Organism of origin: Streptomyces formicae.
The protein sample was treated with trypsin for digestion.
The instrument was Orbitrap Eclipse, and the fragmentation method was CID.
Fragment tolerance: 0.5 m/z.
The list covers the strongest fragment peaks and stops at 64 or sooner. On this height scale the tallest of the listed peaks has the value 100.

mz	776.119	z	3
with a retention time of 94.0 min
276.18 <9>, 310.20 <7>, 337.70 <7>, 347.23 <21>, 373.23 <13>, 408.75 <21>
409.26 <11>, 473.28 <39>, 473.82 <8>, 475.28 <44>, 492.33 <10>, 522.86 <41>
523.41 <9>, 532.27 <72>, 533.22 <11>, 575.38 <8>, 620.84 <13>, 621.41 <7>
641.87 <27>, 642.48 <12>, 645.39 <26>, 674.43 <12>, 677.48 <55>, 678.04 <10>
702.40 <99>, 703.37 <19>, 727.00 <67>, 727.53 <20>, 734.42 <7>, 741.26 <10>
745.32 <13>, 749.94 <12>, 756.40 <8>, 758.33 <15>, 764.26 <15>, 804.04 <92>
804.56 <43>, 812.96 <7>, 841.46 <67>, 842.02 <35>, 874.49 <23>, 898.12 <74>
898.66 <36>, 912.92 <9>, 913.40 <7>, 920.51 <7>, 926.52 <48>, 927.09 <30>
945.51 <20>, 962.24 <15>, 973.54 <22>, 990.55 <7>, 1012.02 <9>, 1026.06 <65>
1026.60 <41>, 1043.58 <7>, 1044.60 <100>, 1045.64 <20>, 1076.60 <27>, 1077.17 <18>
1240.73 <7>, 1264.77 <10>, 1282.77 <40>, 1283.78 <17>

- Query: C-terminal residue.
  Residue: arginine (R).

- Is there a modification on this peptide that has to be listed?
  Yes; a TMTpro tag on the N-terminus.

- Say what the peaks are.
  y2 (276.18) | y3 (347.23) | y4 (475.28) | y5 (532.27) | y6 (645.39) | y7 (702.40) | y9 (874.49) | y10 (973.54) | y13 (1282.77) | y13^2 (641.87) | b3 (575.38) | b4 (674.43) | b4^2 (337.70) | b5 (745.32) | b5^2 (373.23) | b7 (945.51) | b8 (1044.60) | b10 (1240.73) | b10^2 (620.84) | b11^2 (677.48) | b12^2 (727.00) | b14^2 (812.96) | b15^2 (841.46) | b16^2 (898.12) | b17^2 (926.52) | b18^2 (990.55) | b19^2 (1026.06) | b20^2 (1076.60) | y13-18 (1264.77) | b14-18^2 (804.04) | y8-17 or y15^2 (756.40) | y5 iso1 (533.22) | y7 iso1 (703.37) | b8 iso1 (1045.64) | y13 iso1 (1283.78)

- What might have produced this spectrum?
  [TMTpro]-QAAVAAEVPVLVTAGLGQATR (confidence 99%)

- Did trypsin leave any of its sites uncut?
  No missed sites.

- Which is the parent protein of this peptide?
  Uncharacterized protein (KY5_3950, A0A291QBM5), residues 1205 to 1225.

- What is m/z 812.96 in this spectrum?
  What appears at m/z 812.96 is b14^2, namely the first 14 residues (QAAVAAEVPVLVTA), charge 2+.

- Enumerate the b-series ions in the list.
  b3, b4, b5, b7, b8, b10, b11, b12, b14, b15, b16, b17, b18, b19 and b20.